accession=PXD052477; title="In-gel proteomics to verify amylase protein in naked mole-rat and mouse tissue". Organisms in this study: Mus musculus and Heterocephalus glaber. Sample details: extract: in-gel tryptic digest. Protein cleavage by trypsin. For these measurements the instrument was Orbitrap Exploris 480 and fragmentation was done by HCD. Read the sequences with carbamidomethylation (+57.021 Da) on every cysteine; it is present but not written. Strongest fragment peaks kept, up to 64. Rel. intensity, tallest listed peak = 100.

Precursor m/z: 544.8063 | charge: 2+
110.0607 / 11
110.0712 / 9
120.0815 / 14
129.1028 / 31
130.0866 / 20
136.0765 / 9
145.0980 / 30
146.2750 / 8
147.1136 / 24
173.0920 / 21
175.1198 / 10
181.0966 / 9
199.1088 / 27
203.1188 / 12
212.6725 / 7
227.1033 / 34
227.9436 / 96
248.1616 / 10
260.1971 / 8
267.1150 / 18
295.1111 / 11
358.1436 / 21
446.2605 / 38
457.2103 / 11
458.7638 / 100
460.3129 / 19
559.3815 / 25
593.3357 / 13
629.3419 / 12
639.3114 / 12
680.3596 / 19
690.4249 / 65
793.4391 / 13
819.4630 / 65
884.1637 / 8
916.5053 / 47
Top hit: ATPEMVSLLK
Chance of being right: 99%
Mass error: +3.0 ppm
Explained intensity: 63%
Bonds covered: 7 of 9
Stretches of unproven order: A1-T2, S7-L8
Marked peaks:
129.1028: y1-H2O
130.0866: y1-NH3
145.0980: a2
147.1136: y1
173.0920: b2
181.0966: int TP-H2O
199.1088: int TP
227.1033: int PE
260.1971: y2
358.1436: int PEM
457.2103: int PEMV
458.7638: y8++
460.3129: y4
559.3815: y5
690.4249: y6
819.4630: y7
916.5053: y8